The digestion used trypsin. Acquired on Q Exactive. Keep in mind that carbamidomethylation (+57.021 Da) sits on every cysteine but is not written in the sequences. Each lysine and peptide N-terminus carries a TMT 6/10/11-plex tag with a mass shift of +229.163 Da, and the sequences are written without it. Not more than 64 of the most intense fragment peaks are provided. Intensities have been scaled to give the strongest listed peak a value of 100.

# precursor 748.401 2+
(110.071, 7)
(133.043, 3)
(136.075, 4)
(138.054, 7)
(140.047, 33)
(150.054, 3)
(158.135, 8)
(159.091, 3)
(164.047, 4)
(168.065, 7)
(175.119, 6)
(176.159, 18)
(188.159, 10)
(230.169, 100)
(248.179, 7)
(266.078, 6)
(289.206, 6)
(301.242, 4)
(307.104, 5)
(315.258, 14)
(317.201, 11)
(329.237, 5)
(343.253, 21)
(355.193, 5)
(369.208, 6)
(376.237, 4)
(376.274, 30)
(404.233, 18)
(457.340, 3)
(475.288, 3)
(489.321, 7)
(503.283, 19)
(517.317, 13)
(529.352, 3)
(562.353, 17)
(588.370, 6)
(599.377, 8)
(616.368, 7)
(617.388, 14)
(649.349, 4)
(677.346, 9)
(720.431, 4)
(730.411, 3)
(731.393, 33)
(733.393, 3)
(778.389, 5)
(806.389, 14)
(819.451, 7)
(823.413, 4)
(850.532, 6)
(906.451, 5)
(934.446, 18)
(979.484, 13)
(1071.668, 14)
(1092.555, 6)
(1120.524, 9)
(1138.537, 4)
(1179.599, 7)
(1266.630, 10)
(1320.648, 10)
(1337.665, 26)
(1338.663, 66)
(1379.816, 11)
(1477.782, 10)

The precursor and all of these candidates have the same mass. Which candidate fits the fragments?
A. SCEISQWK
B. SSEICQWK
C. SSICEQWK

Selected: C, SSICEQWK.

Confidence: 0.99
Ion assignments: 376.274 is y1 | 562.353 is y2 | 819.451 is y4 | 979.484 is y5 | 1179.599 is y7 | 317.201 is b1 | 404.233 is b2 | 517.317 is b3 | 677.346 is b4 | 806.389 is b5 | 934.446 is b6 | 1120.524 is b7 | 289.206 is a1 | 376.237 is a2 | 489.321 is a3 | 649.349 is a4 | 778.389 is a5 | 906.451 is a6 | 133.043 is immonium C(cam) | 159.091 is immonium W | 230.169 is cleaved tag